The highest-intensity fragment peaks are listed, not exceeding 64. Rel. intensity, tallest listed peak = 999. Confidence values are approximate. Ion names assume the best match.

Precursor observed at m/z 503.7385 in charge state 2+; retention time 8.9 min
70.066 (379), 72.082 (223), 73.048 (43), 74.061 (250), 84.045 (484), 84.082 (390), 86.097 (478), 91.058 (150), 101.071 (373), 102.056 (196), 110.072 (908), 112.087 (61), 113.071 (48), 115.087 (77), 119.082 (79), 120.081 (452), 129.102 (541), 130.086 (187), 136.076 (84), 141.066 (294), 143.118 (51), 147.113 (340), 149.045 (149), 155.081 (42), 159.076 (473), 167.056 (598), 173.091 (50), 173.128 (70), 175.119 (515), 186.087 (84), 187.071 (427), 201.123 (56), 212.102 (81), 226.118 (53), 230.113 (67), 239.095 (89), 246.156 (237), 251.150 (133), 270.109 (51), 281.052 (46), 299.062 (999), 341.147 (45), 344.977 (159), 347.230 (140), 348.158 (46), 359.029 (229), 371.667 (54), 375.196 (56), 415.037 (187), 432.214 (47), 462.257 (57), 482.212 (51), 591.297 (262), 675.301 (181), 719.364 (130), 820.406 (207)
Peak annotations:
74.06,Imm-T
84.05,Imm-E-H2O
84.08,Imm-K-NH3
86.10,Imm-L/I
101.07,Imm-Q
102.06,Imm-E
129.10,y1-H2O
130.09,y1-NH3
147.11,y1
159.08,a2
187.07,b2
270.11,b3-H2O
347.23,y3
462.26,y4
591.30,y5
719.36,y6
820.41,y7
Putative IDs:
* GETQEDSLK	near certain, 99%
Modified residues: none
Chemical formula: C40H67N11O19
Calculated monoisotopic mass: 1005.4615 Da
Matched intensity: 41%
Bond coverage: 6 of 8
Protein's organism: Myxococcus xanthus
Neutral mass: 1005.462 Da
Order taken from the database: G1-E2, S7-L8

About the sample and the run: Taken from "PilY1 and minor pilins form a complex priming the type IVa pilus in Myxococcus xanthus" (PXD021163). Organism: Myxococcus xanthus DK 1622. The peptides come from proteins digested with trypsin. MS/MS acquired on Q Exactive.